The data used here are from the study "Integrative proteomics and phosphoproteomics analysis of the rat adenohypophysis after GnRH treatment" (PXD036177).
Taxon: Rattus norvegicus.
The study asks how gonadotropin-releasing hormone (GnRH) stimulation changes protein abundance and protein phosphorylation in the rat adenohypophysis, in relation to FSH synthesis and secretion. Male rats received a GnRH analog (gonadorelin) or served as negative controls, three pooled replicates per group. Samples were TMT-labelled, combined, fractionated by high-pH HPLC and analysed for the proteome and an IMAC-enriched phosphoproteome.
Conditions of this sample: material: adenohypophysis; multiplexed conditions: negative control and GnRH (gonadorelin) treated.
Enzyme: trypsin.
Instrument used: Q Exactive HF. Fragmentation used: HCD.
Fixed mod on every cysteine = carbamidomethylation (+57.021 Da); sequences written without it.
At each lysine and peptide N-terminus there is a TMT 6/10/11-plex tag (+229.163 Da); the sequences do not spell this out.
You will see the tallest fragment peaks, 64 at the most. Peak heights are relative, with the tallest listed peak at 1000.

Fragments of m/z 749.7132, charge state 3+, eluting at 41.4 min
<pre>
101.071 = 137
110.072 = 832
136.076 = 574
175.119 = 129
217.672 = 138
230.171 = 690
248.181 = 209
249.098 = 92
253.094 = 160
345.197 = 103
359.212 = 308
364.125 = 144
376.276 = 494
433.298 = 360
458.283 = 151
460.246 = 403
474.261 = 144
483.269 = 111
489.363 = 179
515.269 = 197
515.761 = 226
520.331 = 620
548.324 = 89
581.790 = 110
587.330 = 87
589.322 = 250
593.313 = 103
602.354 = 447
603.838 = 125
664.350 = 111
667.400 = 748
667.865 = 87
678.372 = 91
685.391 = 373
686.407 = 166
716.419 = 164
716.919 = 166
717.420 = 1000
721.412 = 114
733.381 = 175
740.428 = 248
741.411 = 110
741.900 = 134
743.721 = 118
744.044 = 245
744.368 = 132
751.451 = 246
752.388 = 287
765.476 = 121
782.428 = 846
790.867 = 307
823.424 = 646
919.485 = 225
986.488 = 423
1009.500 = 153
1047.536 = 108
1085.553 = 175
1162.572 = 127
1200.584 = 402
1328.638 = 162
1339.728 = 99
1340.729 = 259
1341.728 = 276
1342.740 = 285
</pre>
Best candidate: EVMYAYVDQHDFSGK
Confidence in the match: secure
Chemical formula: C96[13C]8H153N21[15N]2O30S
Share of listed intensity explained: 60%
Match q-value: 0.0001
Order not fixed by the main ion series: none
What each peak is: 782.43 y5; 110.07 Imm-H; 667.40 y4; 230.17 tag ion; 823.42 b5; 520.33 y3; 136.08 Imm-Y; 376.28 y1; 986.49 b6; 460.25 y6++; 1200.58 b8; 433.30 y2; 359.21 b1; 790.87 b11++; 752.39 b4; 589.32 b3; 744.04 prec-NH3+++; 515.76 y7-NH3++; 919.49 y6; 515.27 y7-H2O++; 1085.55 b7; 1328.64 b9; 253.09 internal-HD; 458.28 b2; 101.07 Imm-Q; 1162.57 y8; 581.79 y8++; 1047.54 y7